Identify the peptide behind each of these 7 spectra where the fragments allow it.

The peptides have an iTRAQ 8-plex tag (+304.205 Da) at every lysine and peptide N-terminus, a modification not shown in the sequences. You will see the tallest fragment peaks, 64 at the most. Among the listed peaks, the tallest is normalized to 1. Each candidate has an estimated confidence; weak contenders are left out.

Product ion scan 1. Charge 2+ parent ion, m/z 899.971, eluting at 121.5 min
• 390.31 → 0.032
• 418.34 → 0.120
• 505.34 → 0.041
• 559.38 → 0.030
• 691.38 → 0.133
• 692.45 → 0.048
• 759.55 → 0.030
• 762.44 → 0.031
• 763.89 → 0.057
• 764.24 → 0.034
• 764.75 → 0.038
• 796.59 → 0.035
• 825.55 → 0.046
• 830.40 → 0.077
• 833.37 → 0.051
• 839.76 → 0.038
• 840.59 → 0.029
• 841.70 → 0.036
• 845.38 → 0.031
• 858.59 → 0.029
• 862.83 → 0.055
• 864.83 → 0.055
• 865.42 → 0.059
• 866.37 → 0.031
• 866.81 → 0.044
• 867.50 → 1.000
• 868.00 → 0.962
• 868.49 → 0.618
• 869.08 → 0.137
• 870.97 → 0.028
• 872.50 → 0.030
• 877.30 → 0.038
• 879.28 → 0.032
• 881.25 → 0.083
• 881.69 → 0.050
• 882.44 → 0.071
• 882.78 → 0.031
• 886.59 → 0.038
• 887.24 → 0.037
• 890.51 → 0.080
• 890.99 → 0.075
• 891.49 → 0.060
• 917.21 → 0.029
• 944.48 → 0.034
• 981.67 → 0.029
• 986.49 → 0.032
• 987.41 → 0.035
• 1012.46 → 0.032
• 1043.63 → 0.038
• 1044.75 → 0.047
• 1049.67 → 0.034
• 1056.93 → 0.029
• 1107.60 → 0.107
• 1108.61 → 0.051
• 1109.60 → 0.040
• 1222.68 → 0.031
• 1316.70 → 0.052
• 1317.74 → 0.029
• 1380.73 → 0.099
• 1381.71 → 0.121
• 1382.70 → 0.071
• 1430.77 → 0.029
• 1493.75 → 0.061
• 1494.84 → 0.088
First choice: ISADAM(+15.99)MQ(+0.98)ALLGTR (0.55); alternatively ISADAM(+15.99)MQALLGTR via the M+1 peak (0.10)
Peak identities (first sequence):
b(4)	691.38
y(13)	1381.71
b(1)	418.34
y(8)	890.51
parent-H2O 2+	890.99
y(13) isotope	1382.70
b(4) isotope	692.45
b(2)	505.34
a(1)	390.31
b(9)-H2O	1222.68
b(5)	762.44
y(5)	559.38
y(8)-H2O	872.50
y(7)	759.55

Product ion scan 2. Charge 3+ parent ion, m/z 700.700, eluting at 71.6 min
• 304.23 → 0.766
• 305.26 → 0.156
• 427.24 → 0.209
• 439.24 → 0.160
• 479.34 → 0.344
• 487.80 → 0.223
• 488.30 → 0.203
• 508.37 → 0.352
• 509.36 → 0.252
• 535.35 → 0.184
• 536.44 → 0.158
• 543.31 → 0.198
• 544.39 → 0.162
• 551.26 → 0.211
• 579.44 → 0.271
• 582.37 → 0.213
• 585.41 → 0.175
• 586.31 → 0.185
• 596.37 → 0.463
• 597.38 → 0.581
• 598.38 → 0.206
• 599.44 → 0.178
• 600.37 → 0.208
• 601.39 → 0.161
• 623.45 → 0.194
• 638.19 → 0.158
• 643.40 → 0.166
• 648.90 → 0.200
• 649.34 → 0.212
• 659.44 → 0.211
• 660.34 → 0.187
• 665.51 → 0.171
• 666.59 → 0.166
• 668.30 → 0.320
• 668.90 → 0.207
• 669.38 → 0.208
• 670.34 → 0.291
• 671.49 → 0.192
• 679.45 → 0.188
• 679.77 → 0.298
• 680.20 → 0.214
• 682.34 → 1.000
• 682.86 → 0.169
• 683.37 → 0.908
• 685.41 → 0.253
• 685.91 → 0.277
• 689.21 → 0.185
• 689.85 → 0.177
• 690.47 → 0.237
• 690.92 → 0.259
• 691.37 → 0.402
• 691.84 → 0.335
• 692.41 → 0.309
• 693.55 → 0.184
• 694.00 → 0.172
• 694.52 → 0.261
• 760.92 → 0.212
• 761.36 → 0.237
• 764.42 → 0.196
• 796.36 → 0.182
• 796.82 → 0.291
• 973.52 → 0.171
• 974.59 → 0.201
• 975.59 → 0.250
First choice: HYGPGWVSM(+15.99)ANAGK via the M+1 peak (0.35)
Peak identities:
y(2)	508.37
b(9) 2+	668.30
y(3)	579.44
parent-H2O 3+	694.52
b(11) 2+	760.92
b(7) 2+	551.26
y(5)	764.42
b(12) 2+	796.36

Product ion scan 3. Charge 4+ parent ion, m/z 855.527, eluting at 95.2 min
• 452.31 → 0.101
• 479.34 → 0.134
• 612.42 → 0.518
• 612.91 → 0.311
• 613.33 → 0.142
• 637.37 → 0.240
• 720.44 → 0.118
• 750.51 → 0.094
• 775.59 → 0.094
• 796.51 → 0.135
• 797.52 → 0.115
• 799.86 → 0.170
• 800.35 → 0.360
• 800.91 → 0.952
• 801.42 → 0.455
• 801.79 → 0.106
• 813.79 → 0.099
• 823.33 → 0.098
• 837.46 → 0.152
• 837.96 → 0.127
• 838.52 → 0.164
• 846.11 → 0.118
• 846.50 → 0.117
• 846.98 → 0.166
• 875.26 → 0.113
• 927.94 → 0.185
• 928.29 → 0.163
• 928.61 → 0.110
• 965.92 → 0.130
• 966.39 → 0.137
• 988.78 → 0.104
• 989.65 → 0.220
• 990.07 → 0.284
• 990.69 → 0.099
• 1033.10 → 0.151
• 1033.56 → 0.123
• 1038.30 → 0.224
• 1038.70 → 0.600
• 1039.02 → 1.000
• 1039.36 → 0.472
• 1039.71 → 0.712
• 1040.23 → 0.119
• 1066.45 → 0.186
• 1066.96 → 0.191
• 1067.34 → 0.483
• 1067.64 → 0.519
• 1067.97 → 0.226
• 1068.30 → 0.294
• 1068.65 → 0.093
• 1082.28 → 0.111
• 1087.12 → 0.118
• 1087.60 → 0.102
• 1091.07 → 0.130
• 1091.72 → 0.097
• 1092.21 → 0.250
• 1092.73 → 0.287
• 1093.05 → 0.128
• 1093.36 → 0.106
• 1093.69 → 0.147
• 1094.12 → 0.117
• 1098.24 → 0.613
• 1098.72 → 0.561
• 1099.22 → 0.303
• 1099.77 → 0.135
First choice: FANPGKPILKPNKPLILANR via the M+1 peak (0.25)
Peak identities:
b(11) 2+	1039.02
y(14) 2+	1098.24
b(6) 2+	612.42
b(10) 2+ or y(19) 3+	990.07
b(3)	637.37
y(7)	796.51
y(10) 2+	720.44
b(1)	452.31

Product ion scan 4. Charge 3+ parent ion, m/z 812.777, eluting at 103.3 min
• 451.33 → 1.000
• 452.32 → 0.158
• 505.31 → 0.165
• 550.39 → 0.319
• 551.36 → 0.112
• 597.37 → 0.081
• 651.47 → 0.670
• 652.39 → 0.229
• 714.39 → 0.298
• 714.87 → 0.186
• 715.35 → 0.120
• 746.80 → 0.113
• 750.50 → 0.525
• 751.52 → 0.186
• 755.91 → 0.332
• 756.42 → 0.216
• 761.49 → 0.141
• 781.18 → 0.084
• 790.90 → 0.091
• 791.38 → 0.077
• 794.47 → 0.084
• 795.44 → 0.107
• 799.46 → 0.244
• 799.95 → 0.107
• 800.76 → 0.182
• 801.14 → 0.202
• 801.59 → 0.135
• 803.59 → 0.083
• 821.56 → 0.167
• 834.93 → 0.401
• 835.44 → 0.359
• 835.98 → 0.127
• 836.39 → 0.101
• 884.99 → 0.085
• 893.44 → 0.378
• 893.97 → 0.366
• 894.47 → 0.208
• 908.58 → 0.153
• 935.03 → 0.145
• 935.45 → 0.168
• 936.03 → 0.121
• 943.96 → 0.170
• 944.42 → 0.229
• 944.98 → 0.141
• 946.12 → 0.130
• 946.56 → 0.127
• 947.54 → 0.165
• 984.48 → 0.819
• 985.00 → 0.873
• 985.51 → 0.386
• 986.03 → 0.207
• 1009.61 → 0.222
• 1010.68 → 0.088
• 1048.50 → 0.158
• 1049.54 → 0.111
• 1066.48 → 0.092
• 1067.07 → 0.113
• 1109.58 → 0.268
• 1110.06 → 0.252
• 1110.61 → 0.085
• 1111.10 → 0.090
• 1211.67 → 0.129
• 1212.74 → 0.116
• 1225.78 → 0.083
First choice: TVAGGAWTYN(+0.98)TTSAVTVK (0.95)
Peak identities:
y(1)	451.33
b(17)-H2O 2+	984.48
y(3)	651.47
y(4)	750.50
b(14)-H2O 2+	834.93
b(15) 2+	893.44
b(12)-H2O 2+	755.91
y(2)	550.39
b(11) 2+	714.39
y(3) isotope	652.39
y(7)	1009.61
y(4) isotope	751.52
b(16) 2+	943.96
y(5)	821.56
b(2)	505.31
b(7)	947.54
y(1) isotope	452.32
b(8)	1048.50
y(6)	908.58
b(6)	761.49
b(9)	1211.67
b(9) isotope	1212.74
y(2) isotope	551.36
b(8) isotope	1049.54
y(7) isotope	1010.68
y(9)	1225.78

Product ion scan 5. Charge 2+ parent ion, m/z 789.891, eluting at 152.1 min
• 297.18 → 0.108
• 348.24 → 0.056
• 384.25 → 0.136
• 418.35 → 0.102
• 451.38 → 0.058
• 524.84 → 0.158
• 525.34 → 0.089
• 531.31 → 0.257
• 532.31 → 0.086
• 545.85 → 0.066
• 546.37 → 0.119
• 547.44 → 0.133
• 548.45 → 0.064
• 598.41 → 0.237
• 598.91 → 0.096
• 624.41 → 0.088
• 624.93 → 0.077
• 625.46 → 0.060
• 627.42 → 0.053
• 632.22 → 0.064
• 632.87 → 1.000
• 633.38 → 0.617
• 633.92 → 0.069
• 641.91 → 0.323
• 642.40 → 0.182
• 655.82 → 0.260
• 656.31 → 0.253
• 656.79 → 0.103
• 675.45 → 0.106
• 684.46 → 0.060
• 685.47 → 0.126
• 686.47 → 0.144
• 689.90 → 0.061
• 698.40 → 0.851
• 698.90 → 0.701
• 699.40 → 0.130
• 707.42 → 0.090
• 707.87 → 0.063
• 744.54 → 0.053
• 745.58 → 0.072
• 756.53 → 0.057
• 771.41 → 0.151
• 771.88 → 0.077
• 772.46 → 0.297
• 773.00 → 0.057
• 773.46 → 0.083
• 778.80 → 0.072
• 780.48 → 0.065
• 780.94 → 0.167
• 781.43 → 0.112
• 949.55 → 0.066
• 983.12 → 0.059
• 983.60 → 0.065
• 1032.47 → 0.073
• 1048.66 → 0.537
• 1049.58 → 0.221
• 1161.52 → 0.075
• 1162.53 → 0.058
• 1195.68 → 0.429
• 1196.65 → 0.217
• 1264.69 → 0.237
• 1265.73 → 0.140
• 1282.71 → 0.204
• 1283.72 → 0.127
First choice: LEGGSSNVFSMF (0.99)
Peak identities:
a(4)	633.38
b(8)	1048.66
b(9)	1195.68
y(4)	531.31
b(10)-H2O	1264.69
b(8) isotope	1049.58
b(9) isotope	1196.65
b(10)	1282.71
parent-H2O 2+	780.94
y(3)	384.25
b(2)	547.44
b(10) isotope	1283.72
y(2)	297.18
b(1)	418.35
y(4) isotope	532.31
y(11)	1161.52
y(10)	1032.47
b(7)	949.55
b(2) isotope	548.45
y(11) isotope	1162.53
y(6)	744.54

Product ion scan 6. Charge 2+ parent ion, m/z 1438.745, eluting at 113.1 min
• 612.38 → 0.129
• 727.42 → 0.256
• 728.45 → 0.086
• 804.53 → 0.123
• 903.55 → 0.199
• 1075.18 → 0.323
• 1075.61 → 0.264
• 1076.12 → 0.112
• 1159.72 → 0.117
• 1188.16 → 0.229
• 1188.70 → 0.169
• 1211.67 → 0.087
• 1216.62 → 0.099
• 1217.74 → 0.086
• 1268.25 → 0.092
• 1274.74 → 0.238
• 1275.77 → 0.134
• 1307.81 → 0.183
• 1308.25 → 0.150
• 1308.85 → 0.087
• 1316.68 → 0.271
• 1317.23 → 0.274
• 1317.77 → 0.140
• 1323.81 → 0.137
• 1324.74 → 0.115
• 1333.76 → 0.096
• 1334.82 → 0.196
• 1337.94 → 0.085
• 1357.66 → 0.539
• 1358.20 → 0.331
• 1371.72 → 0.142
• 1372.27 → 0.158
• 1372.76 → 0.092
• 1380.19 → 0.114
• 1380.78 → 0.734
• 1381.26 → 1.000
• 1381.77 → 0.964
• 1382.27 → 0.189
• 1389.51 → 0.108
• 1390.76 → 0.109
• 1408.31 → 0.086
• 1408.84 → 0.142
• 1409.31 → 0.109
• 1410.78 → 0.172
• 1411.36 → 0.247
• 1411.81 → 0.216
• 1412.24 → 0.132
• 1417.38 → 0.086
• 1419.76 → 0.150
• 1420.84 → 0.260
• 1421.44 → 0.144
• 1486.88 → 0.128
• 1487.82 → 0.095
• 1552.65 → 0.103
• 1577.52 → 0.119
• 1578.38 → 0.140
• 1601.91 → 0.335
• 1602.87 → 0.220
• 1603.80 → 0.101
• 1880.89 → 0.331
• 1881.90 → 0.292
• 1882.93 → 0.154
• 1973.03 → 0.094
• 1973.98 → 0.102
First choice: GVNTGAVGSYIYDKDPEGTVQP via the M+1 peak (0.90)
Peak identities:
b(21) 2+	1380.78
b(13)	1601.91
b(15) 2+	1075.18
y(7)	727.42
y(9)	1274.74
b(13) isotope	1602.87
b(7)	903.55
b(11)	1323.81
y(9) isotope	1275.77
y(6)-H2O	612.38
b(12)	1486.88
b(6)	804.53
b(11) isotope	1324.74
y(11)	1552.65
y(15) isotope	1973.98
b(12) isotope	1487.82
y(15)	1973.03
y(7) isotope	728.45

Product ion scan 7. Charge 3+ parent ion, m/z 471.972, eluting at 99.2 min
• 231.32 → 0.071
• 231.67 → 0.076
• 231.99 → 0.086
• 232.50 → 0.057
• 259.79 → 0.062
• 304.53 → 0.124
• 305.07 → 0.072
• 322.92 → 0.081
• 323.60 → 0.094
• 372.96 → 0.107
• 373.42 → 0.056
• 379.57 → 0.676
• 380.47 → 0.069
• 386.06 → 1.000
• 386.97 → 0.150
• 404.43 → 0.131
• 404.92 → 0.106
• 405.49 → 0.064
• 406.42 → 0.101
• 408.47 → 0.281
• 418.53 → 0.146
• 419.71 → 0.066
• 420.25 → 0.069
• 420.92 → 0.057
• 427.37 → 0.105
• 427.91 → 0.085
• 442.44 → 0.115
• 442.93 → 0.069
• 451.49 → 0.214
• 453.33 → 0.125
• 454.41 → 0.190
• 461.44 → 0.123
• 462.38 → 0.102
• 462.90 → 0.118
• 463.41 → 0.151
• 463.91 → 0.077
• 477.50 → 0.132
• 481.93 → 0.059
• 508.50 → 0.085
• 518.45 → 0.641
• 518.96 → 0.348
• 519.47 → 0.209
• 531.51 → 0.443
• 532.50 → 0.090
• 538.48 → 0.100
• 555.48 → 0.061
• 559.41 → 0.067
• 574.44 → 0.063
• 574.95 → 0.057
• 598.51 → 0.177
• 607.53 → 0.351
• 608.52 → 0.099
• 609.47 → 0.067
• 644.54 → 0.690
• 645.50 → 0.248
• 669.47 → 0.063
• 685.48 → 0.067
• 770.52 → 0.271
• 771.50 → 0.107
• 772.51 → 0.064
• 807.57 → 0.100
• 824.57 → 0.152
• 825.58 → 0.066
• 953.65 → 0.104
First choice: LVAGVAFK via the M+1 peak (0.90)
Peak identities:
b(6) 2+	408.47
y(1)	451.49
y(2)	598.51
b(1)	418.53
b(5) 2+	372.96
b(4) 2+	323.60
y(3)	669.47
b(7) 2+	481.93

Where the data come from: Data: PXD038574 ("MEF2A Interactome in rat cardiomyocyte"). Source organism: Rattus norvegicus. Anti-Flag magnetic bead IP, acidic elution, trypsin digestion, iTRAQ 6-plex labelling, pooled, C18 desalting and high-pH reversed-phase fractionation; nano-LC C18 on Orbitrap Fusion with SPS-MS3 quantification. The peptides result from digestion with trypsin. Spectra from Orbitrap Fusion, fragmentation method CID. MS2 resolution: low (0.5 m/z tolerance).